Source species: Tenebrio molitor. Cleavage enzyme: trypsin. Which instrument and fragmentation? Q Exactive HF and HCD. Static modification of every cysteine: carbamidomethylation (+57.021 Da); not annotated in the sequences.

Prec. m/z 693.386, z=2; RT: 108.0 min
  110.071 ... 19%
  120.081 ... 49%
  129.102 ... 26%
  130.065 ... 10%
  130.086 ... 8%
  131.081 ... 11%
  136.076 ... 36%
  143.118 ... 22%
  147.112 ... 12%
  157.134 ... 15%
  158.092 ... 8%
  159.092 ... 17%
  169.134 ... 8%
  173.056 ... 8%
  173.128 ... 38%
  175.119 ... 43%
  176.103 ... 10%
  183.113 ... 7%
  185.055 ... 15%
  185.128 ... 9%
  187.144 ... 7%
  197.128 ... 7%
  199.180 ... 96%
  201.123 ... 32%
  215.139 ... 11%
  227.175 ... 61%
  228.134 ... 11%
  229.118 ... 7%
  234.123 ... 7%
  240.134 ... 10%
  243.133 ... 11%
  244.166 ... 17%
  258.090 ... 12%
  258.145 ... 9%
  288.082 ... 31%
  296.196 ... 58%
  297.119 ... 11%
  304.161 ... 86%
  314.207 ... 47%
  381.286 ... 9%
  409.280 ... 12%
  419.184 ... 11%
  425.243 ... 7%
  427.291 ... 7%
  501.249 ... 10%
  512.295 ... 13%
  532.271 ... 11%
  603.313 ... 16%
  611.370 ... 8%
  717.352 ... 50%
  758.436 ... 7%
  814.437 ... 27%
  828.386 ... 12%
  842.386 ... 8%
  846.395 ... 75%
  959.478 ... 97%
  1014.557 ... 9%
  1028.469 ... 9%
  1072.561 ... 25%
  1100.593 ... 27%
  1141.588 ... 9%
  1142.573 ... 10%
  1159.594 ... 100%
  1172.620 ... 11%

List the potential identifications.
LLSILENALDER (99%)

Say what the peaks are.
175.119 = y1 +R; 304.161 = y2 +E; 419.184 = y3 +D; 532.271 = y4 +L; 603.313 = y5 +A; 717.352 = y6 +N; 846.395 = y7 +E; 959.478 = y8 +L; 1072.561 = y9 +I; 1159.594 = y10 +S; 227.175 = b2 +LL; 314.207 = b3 +S; 427.291 = b4 +I; 158.092 = y1-NH3; 828.386 = y7-H2O; 1141.588 = y10-H2O; 1142.573 = y10-NH3; 296.196 = b3-H2O; 409.280 = b4-H2O; 199.180 = a2; 157.134 = int(AL-CO); 173.128 = int(LS-CO); 183.113 = int(LS-H2O); 185.128 = int(AL); 201.123 = int(LS); 215.139 = int(LE-CO); 229.118 = int(LD); 243.133 = int(LE)

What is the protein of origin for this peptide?
RNA helicase (GEV33_005288, A0A8J6HPY2), residues 52 to 63.